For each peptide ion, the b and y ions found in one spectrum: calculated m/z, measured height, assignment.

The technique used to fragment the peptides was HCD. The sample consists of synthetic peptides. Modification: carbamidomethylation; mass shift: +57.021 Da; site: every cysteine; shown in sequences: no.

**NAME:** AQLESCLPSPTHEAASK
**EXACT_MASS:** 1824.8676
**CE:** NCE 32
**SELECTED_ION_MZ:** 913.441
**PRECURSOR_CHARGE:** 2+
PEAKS
m/z 1024.506 (100) "y10"
m/z 200.103 (40) "b2"
m/z 840.421 (23) "y8"
m/z 1384.653 (22) "y13"
m/z 313.187 (17) "b3"
m/z 1137.590 (16) "y11"
m/z 1513.695 (10) "y14"
m/z 642.321 (9) "y6"
m/z 927.453 (9) "y9"
m/z 813.893 (8) "y15^2+"
m/z 1297.620 (7) "y12"
m/z 442.230 (5) "b4"
m/z 1626.779 (5) "y15"
m/z 234.145 (4) "y2"
m/z 376.219 (3) "y4"
m/z 505.262 (3) "y5"
m/z 689.292 (3) "b6"
m/z 147.113 (2) "y1"

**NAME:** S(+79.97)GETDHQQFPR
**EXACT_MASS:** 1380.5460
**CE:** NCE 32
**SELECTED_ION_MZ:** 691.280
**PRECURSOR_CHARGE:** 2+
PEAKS
m/z 675.357 (100) "y5"
m/z 812.416 (68) "y6"
m/z 514.749 (66) "y8^2+"
m/z 1028.491 (65) "y8"
m/z 272.172 (60) "y2"
m/z 175.119 (55) "y1"
m/z 406.712 (54) "y6^2+"
m/z 547.299 (48) "y4"
m/z 927.443 (45) "y7"
m/z 419.240 (44) "y3"
m/z 607.781 (33) "y10^2+"
m/z 579.270 (14) "y9^2+"
m/z 464.225 (11) "y7^2+"

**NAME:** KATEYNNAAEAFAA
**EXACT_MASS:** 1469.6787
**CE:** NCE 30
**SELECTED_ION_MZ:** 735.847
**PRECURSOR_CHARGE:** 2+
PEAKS
m/z 1163.533 (100) "b11"
m/z 546.751 (69) "b10^2+"
m/z 446.712 (52) "b8^2+"
m/z 1092.496 (43) "b10"
m/z 482.230 (39) "b9^2+"
m/z 963.453 (37) "b9"
m/z 892.416 (35) "b8"
m/z 161.092 (34) "y2"
m/z 582.270 (30) "b11^2+"
m/z 821.379 (16) "b7"
m/z 411.193 (12) "b7^2+"
m/z 1310.601 (11) "b12"
m/z 308.160 (9) "y3"
m/z 430.230 (7) "b4"
m/z 593.293 (7) "b5"
m/z 707.336 (5) "b6"
m/z 200.139 (4) "b2"
m/z 379.198 (3) "y4"
m/z 655.804 (3) "b12^2+"

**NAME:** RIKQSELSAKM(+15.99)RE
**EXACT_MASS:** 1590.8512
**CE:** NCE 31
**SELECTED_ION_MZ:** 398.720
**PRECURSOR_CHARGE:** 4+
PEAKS
m/z 398.287 (100) "b3"
m/z 270.192 (76) "b2"
m/z 451.197 (52) "y3"
m/z 533.763 (50) "y9^2+"
m/z 425.726 (36) "y7^2+"
m/z 263.677 (33) "b4^2+"
m/z 369.184 (33) "y6^2+"
m/z 371.714 (22) "b6^2+"
m/z 737.361 (22) "y6"
m/z 579.292 (19) "y4"
m/z 304.162 (16) "y2"
m/z 428.256 (14) "b7^2+"
m/z 471.772 (14) "b8^2+"
m/z 650.329 (14) "y5"
m/z 490.247 (12) "y8^2+"
m/z 325.668 (10) "y5^2+"
m/z 148.060 (9) "y1"
m/z 199.647 (7) "b3^2+"
m/z 290.150 (7) "y4^2+"
m/z 307.193 (7) "b5^2+"
m/z 850.445 (7) "y7"
m/z 507.291 (5) "b9^2+"
m/z 526.346 (5) "b4"
m/z 742.421 (5) "b6"
m/z 597.793 (3) "y10^2+"
m/z 613.378 (3) "b5"

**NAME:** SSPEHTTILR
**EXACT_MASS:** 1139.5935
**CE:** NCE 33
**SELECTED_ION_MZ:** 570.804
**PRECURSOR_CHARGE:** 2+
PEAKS
m/z 483.772 (100) "y8^2+"
m/z 370.724 (33) "y6^2+"
m/z 603.382 (28) "y5"
m/z 740.441 (27) "y6"
m/z 966.537 (19) "y8"
m/z 527.288 (14) "y9^2+"
m/z 869.484 (12) "y7"
m/z 502.335 (11) "y4"
m/z 175.119 (8) "y1"
m/z 175.071 (7) "b2"
m/z 435.246 (7) "y7^2+"
m/z 401.287 (3) "y3"
m/z 288.203 (2) "y2"
m/z 538.226 (2) "b5"
m/z 639.273 (1) "b6"

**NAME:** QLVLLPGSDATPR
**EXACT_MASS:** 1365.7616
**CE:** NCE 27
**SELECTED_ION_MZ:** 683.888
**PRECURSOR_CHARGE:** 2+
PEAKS
m/z 800.390 (100) "y8"
m/z 1026.558 (20) "y10"
m/z 913.474 (18) "y9"
m/z 341.218 (15) "b3"
m/z 1125.626 (15) "y11"
m/z 242.150 (14) "b2"
m/z 454.302 (13) "b4"
m/z 567.386 (7) "b5"
m/z 400.698 (6) "y8^2+"
m/z 444.257 (4) "y4"
m/z 457.241 (3) "y9^2+"
m/z 703.337 (2) "y7"
m/z 272.172 (1) "y2"

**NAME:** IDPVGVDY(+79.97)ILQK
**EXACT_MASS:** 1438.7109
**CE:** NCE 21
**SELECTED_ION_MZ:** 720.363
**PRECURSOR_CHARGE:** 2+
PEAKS
m/z 606.307 (100) "y10^2+"
m/z 1015.486 (12) "y8"
m/z 663.821 (7) "y11^2+"
m/z 859.396 (6) "y6"
m/z 425.239 (5) "b4"
m/z 581.329 (5) "b6"
m/z 1211.607 (3) "y10"
m/z 229.118 (2) "b2"
m/z 326.171 (2) "b3"
m/z 482.261 (2) "b5"
m/z 958.465 (2) "y7"
m/z 147.113 (1) "y1"
m/z 744.369 (1) "y5"
m/z 1114.554 (1) "y9"

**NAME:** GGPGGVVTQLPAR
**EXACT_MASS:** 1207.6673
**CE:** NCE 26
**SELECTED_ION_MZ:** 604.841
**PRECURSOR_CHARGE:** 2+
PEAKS
m/z 784.468 (100) "y7"
m/z 547.819 (84) "y11^2+"
m/z 685.399 (62) "y6"
m/z 425.214 (46) "b6"
m/z 343.209 (41) "y3"
m/z 940.557 (23) "y9"
m/z 524.283 (20) "b7"
m/z 883.536 (19) "y8"
m/z 456.293 (18) "y4"
m/z 326.146 (17) "b5"
m/z 584.352 (15) "y5"
m/z 997.579 (14) "y10"
m/z 269.124 (12) "b4"
m/z 866.473 (11) "b10"
m/z 212.103 (5) "b3"
m/z 576.330 (4) "y12^2+"
m/z 625.330 (4) "b8"
m/z 753.389 (4) "b9"
m/z 175.119 (3) "y1"
m/z 246.156 (2) "y2"

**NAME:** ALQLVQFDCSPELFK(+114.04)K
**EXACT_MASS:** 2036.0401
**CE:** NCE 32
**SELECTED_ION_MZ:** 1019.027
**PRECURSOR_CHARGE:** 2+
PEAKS
m/z 313.187 (100) "b3"
m/z 875.499 (52) "y6"
m/z 426.271 (48) "b4"
m/z 1384.657 (37) "y10"
m/z 389.251 (31) "y2"
m/z 1237.588 (28) "y9"
m/z 536.319 (27) "y3"
m/z 1512.715 (25) "y11"
m/z 1122.561 (22) "y8"
m/z 185.128 (18) "b2"
m/z 649.403 (18) "y4"
m/z 962.531 (18) "y7"
m/z 1611.784 (17) "y12"
m/z 525.340 (14) "b5"
m/z 1724.868 (5) "y13"
m/z 147.113 (4) "y1"
m/z 653.398 (3) "b6"
m/z 778.446 (3) "y5"
m/z 800.466 (3) "b7"

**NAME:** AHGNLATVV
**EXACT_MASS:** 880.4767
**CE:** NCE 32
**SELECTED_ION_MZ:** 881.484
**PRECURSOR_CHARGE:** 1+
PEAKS
m/z 493.252 (100) "b5"
m/z 564.289 (86) "b6"
m/z 209.103 (69) "b2"
m/z 380.168 (65) "b4"
m/z 665.337 (41) "b7"
m/z 764.405 (35) "b8"
m/z 266.125 (27) "b3"
m/z 810.447 (5) "y8"